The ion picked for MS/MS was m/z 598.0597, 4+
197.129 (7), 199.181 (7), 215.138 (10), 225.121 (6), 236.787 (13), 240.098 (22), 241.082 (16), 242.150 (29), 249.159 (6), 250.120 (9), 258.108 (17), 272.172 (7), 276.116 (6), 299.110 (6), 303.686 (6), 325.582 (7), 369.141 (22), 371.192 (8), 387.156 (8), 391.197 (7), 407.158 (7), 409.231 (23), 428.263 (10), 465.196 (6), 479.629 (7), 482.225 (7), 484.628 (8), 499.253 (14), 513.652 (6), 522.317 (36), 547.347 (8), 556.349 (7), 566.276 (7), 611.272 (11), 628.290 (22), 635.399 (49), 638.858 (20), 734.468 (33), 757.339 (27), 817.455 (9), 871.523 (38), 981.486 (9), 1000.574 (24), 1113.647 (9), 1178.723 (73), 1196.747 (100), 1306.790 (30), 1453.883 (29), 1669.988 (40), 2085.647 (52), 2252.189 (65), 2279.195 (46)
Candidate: LQEQEELENYIEHVLLHRP
Assignment confidence: firm
Monoisotopic mass: 2388.2074 Da; Precursor mass error: +1.0 ppm; Intensity explained: 36%; Cleavages seen: 14 of 18; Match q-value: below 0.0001; Source protein: Neurosecretory protein VGF (Vgf, P20156); Position in protein: 599-617; Taxon: Rattus norvegicus; Measured neutral mass: 2388.210 Da
Peak labels: 272.172 (y2) | 409.231 (y3) | 522.317 (y4) | 635.399 (y5) | 734.468 (y6) | 871.523 (y7) | 1000.574 (y8) | 1113.647 (y9) | 638.858 (y10++) | 242.150 (b2) | 371.192 (b3) | 499.253 (b4) | 628.290 (b5) | 757.339 (b6) | 225.121 (b2-NH3) | 482.225 (b4-NH3) | 611.272 (b5-NH3) | 391.197 (int(NYI)) | 407.158 (int(ENY))

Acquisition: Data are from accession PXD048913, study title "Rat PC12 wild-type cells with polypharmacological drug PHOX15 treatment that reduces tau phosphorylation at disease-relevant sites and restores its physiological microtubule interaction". The material is from Rattus norvegicus. The peptides come from proteins digested with trypsin. For these measurements the instrument was Q Exactive.